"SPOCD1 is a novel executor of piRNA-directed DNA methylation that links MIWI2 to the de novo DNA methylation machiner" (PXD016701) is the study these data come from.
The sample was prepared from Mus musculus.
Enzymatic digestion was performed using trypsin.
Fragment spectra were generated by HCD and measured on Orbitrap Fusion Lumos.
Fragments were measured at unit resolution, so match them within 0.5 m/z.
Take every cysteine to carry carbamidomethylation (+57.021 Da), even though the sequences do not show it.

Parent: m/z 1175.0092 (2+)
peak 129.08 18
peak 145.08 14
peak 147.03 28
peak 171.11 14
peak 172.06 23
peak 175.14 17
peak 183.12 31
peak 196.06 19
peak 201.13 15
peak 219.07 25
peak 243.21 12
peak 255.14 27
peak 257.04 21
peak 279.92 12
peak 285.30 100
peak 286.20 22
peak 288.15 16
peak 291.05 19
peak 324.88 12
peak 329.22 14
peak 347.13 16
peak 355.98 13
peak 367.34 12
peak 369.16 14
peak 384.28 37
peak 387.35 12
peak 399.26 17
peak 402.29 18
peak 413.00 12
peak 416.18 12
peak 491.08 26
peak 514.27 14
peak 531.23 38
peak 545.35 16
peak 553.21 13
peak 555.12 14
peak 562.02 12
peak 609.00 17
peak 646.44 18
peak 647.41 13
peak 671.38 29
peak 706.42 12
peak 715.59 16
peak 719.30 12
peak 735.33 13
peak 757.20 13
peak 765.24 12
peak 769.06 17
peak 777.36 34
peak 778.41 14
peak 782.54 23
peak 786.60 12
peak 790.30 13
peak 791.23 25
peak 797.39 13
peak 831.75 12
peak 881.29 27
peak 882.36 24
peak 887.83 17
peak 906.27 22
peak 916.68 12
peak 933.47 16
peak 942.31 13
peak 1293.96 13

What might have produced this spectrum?
NGLVEGTEQQEEEEMDEQVR
Posterior probability: 99%
Lower-ranked matches: none

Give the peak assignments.
175.14 y1, 402.29 y3, 531.23 y4, 646.44 y5, 777.36 y6, 172.06 b2, 285.30 b3, 384.28 b4, 671.38 b7, 514.27 y4-NH3, 553.21 b6-NH3, 778.41 y6 isotope

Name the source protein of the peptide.
N-alpha-acetyltransferase 30 (Naa30, Q8CES0), residues 168 to 187.